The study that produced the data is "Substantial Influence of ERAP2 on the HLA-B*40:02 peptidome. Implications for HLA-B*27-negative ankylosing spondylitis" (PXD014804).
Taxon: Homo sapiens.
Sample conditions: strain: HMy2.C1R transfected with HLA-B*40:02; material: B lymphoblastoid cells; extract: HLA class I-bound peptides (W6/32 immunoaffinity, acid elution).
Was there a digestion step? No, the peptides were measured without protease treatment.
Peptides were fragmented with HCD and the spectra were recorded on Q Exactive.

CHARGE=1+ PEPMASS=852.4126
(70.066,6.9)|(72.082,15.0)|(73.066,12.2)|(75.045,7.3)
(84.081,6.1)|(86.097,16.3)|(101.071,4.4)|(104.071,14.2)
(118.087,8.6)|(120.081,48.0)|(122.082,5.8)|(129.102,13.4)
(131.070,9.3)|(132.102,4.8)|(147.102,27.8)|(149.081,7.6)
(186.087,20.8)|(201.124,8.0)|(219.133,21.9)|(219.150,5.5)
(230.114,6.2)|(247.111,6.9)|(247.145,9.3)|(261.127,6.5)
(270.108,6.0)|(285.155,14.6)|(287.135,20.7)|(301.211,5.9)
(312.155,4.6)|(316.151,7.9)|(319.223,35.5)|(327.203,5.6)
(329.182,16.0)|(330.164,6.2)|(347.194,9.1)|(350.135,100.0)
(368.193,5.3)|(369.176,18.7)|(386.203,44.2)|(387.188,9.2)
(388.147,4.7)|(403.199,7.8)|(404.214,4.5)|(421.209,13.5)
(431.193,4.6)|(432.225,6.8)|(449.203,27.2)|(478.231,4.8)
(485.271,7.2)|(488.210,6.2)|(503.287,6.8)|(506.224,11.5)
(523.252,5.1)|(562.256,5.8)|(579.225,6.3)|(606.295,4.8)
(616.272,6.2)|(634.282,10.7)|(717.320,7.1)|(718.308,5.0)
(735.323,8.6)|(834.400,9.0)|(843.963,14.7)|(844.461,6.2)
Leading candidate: SDFVGQTV (prob. 99%)
Modified residues: none
Chemical formula: C37H57N9O14
Calculated monoisotopic mass: 851.4025 Da
Bonds covered: 5 of 7
Source protein: Cyclin-G-associated kinase (GAK, O14976)
Residues whose order the peaks leave open: S1-F3
Annotation: {"Imm-V": 72.08, "Imm-Q": 101.07, "y1": 118.09, "Imm-F": 120.08, "int GQ": 186.09, "y2-H2O": 201.12, "y2": 219.13, "int FV-CO": 219.15, "int QT": 230.11, "int FV": 247.15, "int VGQ": 285.16, "int GQT": 287.14, "y3-H2O": 329.18, "y3": 347.19, "b3": 350.14, "y4-H2O": 386.20, "y4-NH3": 387.19, "y4": 404.21, "a4": 421.21, "b4-H2O": 431.19, "int FVGQ": 432.23, "b4": 449.20, "a5": 478.23, "y5-H2O": 485.27, "b5-H2O": 488.21, "y5": 503.29, "b5": 506.22, "b6-H2O": 616.27, "b6": 634.28, "b7-H2O": 717.32, "b7-NH3": 718.31, "b7": 735.32, "precursor-H2O": 834.40}